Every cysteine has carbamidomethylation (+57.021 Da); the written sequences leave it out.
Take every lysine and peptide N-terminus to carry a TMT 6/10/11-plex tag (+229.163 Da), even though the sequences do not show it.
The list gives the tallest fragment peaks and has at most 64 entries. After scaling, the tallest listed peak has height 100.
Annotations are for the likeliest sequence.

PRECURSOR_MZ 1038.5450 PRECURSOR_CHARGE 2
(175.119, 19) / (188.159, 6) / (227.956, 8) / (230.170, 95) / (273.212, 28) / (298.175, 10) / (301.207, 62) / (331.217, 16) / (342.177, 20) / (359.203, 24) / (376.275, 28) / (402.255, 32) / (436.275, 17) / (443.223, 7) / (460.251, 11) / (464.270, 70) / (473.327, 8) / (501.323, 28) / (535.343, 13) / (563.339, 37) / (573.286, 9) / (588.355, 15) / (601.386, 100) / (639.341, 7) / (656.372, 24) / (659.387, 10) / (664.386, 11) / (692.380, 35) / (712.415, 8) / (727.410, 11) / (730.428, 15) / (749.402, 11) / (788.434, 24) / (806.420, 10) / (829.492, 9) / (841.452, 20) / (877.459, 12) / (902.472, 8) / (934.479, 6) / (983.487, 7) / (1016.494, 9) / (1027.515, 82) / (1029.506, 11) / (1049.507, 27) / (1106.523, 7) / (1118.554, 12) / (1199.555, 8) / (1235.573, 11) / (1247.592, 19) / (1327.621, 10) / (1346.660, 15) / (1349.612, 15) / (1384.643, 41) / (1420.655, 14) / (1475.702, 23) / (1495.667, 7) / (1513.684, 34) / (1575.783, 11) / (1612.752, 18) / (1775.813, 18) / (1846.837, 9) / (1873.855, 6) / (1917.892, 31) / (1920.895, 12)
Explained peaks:
230.17 intact tag
331.22 b1
376.28 y1
402.26 b2
473.33 a3
501.32 b3
588.36 b4
601.39 y3
659.39 b5
712.42 y4-H2O
730.43 y4
788.43 b6
829.49 y5
902.47 b7
1118.55 b9
1247.59 b10
1346.66 b11
1475.70 b12
Top hit: TAVSAENSEEVEPQK, probability 99%
Modified residues: only the fixed ones; Chemical formula: C82[13C]8H148N20[15N]2O33; Monoisotopic mass: 2075.0788 Da; Mass error: -1.6 ppm; Matched intensity: 35%; Bonds covered: 12 of 14; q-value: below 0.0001; Protein: Recombination repair protein 1 (Rrp1, P27864); Protein positions: 57-71; Taxon: Drosophila melanogaster; Precursor neutral mass: 2075.075 Da; Residues the ladder does not order: S8-E9, P13-Q14

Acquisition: In terms of species, the sample is from Drosophila melanogaster. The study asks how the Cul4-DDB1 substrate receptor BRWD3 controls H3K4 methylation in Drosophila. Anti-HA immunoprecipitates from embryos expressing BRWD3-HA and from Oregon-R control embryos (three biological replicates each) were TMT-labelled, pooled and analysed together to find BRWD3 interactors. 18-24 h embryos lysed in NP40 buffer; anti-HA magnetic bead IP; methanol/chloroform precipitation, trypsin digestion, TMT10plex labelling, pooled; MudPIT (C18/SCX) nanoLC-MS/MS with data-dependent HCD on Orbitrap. The sample: material: embryos; time: 18-24 h after egg laying; extract: anti-HA immunoprecipitation; mixed conditions: BRWD3-HA IP and Oregon-R control IP, 3 replicates each. The proteins underwent trypsin digestion. Fragmentation was carried out by HCD, with Orbitrap Fusion as the instrument.